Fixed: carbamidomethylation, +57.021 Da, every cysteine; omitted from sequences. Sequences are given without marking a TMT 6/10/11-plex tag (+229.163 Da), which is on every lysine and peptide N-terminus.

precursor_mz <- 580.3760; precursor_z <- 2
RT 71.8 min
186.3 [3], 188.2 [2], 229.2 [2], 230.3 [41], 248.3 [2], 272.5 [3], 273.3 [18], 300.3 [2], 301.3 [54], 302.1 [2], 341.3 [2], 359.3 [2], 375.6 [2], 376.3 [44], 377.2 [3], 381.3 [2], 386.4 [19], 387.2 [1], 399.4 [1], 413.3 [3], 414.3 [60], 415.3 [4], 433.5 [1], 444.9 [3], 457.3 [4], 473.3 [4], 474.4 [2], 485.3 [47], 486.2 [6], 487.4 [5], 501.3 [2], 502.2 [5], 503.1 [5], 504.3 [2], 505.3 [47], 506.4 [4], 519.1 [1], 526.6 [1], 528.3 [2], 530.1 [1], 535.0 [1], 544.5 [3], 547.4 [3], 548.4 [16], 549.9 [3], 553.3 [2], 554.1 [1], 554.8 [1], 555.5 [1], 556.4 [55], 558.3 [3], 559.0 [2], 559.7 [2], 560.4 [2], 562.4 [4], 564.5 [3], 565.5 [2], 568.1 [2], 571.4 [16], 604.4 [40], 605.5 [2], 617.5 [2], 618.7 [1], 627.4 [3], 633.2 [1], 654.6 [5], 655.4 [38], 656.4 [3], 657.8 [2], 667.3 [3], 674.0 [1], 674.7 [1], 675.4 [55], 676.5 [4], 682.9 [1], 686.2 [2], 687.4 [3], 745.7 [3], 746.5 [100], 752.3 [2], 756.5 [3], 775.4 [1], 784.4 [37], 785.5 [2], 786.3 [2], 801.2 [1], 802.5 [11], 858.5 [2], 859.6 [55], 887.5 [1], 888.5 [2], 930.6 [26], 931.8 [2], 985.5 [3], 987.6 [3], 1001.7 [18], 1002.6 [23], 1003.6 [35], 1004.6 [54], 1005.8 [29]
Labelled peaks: y1 at 376.3 | y2 at 505.3 | y3 at 604.4 | y4 at 675.4 | y5 at 746.5 | y6 at 859.6 | b1 at 301.3 | b2 at 414.3 | b3 at 485.3 | b4 at 556.4 | b5 at 655.4 | b6 at 784.4 | a1 at 273.3 | a2 at 386.4 | a3 at 457.3 | a6 at 756.5 | prec-H2O^2+ at 571.4 | y1 isotope at 377.2 | b2 isotope at 415.3 | b3 isotope at 486.2 | y2 isotope at 506.4 | y3 isotope at 605.5 | b5 isotope at 656.4 | y4 isotope at 676.5 | b6 isotope at 785.5
Assignment: AIAAVEK
Confidence in the match: 0.99
Formula: C47[13C]8H96N10[15N]2O14; Calculated monoisotopic mass: 1158.7378 Da; Intensity explained: 64%; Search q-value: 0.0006; Taxon: Paratrimastix pyriformis; Stretches of unproven order: none

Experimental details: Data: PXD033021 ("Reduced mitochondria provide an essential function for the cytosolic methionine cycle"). The sample under study is from Paratrimastix pyriformis. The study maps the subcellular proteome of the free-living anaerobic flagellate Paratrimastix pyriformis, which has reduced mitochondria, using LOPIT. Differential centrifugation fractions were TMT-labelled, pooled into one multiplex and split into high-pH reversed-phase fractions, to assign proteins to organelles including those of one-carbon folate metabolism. Experimental condition: material: cells; tmt channels: differential centrifugation subcellular fractions (LOPIT). Digestion: trypsin. Spectra from Orbitrap Fusion, fragmentation method CID. Expect fragment mass errors of up to 0.5 m/z.